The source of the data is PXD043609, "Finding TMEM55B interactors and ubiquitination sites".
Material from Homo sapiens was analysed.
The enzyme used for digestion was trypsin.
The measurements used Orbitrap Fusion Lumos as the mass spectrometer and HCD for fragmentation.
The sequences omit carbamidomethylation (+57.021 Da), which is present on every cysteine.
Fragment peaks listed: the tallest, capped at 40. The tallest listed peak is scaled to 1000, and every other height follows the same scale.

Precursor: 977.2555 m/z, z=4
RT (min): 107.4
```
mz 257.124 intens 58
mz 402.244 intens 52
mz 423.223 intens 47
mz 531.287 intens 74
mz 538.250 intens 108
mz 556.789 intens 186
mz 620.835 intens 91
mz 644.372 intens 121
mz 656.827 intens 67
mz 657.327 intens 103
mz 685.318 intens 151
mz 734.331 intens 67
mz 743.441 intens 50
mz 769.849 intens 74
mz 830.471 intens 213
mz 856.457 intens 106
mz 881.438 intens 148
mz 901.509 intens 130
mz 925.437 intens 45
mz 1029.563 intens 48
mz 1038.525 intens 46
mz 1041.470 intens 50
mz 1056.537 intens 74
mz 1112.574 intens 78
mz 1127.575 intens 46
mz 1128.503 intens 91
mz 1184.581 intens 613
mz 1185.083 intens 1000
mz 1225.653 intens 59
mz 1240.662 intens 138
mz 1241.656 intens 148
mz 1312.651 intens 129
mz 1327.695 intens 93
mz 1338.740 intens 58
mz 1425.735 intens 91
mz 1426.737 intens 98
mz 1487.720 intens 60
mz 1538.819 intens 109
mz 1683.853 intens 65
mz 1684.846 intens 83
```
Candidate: EAPPSYGQLIAQGLIPPVEDFPVCSPNQASVLENLR (90%)
Modified residues: only the fixed ones
Elemental formula: C174H273N45O55S
Cleavages seen: 16 of 35
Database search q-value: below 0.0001
Protein match: Low-density lipoprotein receptor-related protein 12 (LRP12, Q9Y561)
Species: Homo sapiens
Observed mass: 3904.993 Da
Assigned peaks:
```
mz 257.124 intens 58 [int. AQG]
mz 402.244 intens 52 [y3]
mz 423.223 intens 47 [int. PPVE]
mz 531.287 intens 74 [y4]
mz 538.250 intens 108 [int. PPVED]
mz 556.789 intens 186 [n/a]
mz 620.835 intens 91 [y11++]
mz 644.372 intens 121 [y5]
mz 656.827 intens 67 [n/a]
mz 657.327 intens 103 [n/a]
mz 685.318 intens 151 [int. PPVEDF]
mz 734.331 intens 67 [n/a]
mz 743.441 intens 50 [y6]
mz 769.849 intens 74 [n/a]
mz 830.471 intens 213 [y7]
mz 856.457 intens 106 [n/a]
mz 881.438 intens 148 [n/a]
mz 901.509 intens 130 [y8]
mz 925.437 intens 45 [b9-H2O]
mz 1029.563 intens 48 [y9]
mz 1038.525 intens 46 [b10-H2O]
mz 1041.470 intens 50 [n/a]
mz 1056.537 intens 74 [b10]
mz 1112.574 intens 78 [n/a]
mz 1127.575 intens 46 [b11]
mz 1128.503 intens 91 [n/a]
mz 1184.581 intens 613 [y21++]
mz 1185.083 intens 1000 [y21++ isotope]
mz 1225.653 intens 59 [n/a]
mz 1240.662 intens 138 [y11]
mz 1241.656 intens 148 [y11 isotope]
mz 1312.651 intens 129 [b13]
mz 1327.695 intens 93 [y12]
mz 1338.740 intens 58 [n/a]
mz 1425.735 intens 91 [b14]
mz 1426.737 intens 98 [b14 isotope]
mz 1487.720 intens 60 [y13]
mz 1538.819 intens 109 [b15]
mz 1683.853 intens 65 [y15]
mz 1684.846 intens 83 [y15 isotope]
```